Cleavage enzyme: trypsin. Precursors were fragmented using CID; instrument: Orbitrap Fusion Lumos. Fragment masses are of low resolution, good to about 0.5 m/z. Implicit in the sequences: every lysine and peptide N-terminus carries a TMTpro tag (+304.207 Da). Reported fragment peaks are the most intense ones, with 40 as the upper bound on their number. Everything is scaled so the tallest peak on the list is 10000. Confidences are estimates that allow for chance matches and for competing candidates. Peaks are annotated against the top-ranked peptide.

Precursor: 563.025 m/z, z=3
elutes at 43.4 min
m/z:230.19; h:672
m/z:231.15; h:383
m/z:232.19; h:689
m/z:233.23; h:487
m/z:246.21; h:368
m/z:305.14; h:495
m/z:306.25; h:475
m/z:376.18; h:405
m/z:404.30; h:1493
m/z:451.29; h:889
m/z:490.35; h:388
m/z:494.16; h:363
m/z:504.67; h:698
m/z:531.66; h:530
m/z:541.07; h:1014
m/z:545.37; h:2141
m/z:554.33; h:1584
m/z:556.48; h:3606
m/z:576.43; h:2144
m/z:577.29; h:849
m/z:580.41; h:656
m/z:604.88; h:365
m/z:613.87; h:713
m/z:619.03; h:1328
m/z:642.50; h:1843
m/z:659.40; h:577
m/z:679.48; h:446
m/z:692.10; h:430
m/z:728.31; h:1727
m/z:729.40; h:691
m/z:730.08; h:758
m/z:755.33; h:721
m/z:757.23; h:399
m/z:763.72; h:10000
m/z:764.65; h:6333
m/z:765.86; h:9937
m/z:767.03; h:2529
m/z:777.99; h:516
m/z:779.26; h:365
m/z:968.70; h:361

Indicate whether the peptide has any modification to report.
Negative.

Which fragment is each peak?
451.29	y1 +K
580.41	y2 +E
679.48	y3 +V
556.48	y4 2+ +K
613.87	y5 2+ +D
642.50	y6 2+ +G
404.30	b1 +V
576.43	b3 +GD
554.33	b5 2+ +KV
619.03	b6 2+ +E
545.37	b5-H2O 2+
577.29	b3 iso1

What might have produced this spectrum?
VGDKVEK (99%)

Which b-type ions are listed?
b1, b3, b5 and b6.